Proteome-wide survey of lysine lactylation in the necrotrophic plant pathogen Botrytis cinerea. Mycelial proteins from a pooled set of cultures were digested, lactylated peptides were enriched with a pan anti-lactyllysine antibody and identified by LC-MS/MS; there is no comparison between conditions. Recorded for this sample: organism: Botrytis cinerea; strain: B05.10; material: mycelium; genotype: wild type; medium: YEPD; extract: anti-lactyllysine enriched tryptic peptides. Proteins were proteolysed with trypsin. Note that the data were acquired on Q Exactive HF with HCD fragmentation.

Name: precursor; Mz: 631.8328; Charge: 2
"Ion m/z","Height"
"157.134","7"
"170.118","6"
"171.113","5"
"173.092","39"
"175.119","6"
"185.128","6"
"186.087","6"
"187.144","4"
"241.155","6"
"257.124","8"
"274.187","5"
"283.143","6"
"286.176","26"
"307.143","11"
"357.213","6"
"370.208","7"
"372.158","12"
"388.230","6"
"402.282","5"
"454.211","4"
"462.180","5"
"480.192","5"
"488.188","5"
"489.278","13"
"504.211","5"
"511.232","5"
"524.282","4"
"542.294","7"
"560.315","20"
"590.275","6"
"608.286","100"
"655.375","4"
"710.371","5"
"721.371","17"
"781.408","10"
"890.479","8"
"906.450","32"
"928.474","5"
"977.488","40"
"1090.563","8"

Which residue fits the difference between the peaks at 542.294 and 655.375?
For a gap of 113.081, the match is leucine or isoleucine (L/I), with residue mass 113.084.

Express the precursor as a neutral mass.
1261.651 Da, where the mass equals 2 times (m/z − 1.00728).

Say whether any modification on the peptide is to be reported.
Reportable modification: yes; carbamidomethylation on C11.

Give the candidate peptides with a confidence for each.
TAIAGQIPGFC(+57.02)K (99%)

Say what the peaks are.
AI-CO internal 157.134; b2 173.092; AI internal 185.128; GQ internal 186.087; AGQ internal 257.124; b3 286.176; y2 307.143; b4 357.213; IAGQ internal 370.208; y3 454.211; PGFC(+57.02) internal 462.180; y4 511.232; b6-H2O 524.282; b6 542.294; y5 608.286; b7 655.375; y6 721.371; y8 906.450; y9 977.488; y10 1090.563

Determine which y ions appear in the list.
y2, y3, y4, y5, y6, y8, y9 and y10.